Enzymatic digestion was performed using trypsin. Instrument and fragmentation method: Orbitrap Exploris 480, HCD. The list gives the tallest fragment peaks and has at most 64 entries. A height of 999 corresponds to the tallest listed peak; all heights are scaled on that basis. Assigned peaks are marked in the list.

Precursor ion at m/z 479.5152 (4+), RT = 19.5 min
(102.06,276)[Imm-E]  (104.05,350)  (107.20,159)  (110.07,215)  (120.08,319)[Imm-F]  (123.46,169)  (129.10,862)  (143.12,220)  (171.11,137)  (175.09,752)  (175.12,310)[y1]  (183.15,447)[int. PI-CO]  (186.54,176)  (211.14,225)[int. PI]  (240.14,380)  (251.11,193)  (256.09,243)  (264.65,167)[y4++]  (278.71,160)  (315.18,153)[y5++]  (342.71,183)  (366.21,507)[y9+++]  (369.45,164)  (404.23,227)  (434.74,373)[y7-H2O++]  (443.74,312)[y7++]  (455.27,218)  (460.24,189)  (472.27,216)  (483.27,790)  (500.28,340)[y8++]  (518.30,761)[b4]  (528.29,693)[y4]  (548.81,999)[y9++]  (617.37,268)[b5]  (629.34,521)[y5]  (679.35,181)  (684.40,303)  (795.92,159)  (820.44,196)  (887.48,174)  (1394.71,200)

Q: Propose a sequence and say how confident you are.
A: KLEFVSDPIEKTPQQR
Confidence: 99%

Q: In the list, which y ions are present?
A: y1, y4, y5, y7, y8 and y9.

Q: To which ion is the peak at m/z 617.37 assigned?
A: That peak, m/z 617.37, is b5: the first 5 residues (KLEFV), charge 1+.

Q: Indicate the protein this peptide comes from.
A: Alpha-2-macroglobulin (C3Y92_07020, A0A4P6HJG3, Solidesulfovibrio carbinolicus), residues 235 to 250.